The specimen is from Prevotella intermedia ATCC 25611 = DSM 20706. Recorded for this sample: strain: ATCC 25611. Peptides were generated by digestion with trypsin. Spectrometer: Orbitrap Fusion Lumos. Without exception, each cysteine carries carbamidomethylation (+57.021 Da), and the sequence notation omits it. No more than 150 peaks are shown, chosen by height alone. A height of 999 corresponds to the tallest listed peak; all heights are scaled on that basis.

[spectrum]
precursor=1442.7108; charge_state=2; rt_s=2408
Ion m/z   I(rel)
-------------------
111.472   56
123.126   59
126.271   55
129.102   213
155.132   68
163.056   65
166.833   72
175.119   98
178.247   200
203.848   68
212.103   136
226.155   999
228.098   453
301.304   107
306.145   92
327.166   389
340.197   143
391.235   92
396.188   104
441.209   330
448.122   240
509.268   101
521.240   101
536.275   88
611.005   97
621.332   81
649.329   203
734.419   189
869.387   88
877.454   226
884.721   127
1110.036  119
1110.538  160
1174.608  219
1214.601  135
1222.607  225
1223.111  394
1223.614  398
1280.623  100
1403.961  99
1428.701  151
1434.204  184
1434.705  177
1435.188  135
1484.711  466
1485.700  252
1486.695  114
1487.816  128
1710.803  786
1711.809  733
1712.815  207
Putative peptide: [+26.0157]-SNVNPKPNPSLPEPTYSNTFNGTGGIR, probability 0.30
Labelled peaks:
m/z 175.119: y1
m/z 212.103: NP internal
m/z 226.155: PK internal
m/z 228.098: b2
m/z 327.166: b3
m/z 340.197: NPK internal
m/z 396.188: PNPS internal
m/z 441.209: b4
m/z 509.268: PNPSL internal
m/z 521.240: b5-NH3
m/z 621.332: PKPNPS internal
m/z 649.329: b6-NH3
m/z 877.454: b8
m/z 1110.036: y21²⁺
m/z 1110.538: y21²⁺ 13C
m/z 1174.608: b11
m/z 1222.607: y23²⁺
m/z 1223.111: y23²⁺ 13C
m/z 1223.614: y23²⁺ 13C2
m/z 1434.204: parent-NH3²⁺
m/z 1434.705: parent-NH3²⁺ 13C
m/z 1484.711: y14
m/z 1710.803: y16
m/z 1711.809: y16 13C
m/z 1712.815: y16 13C2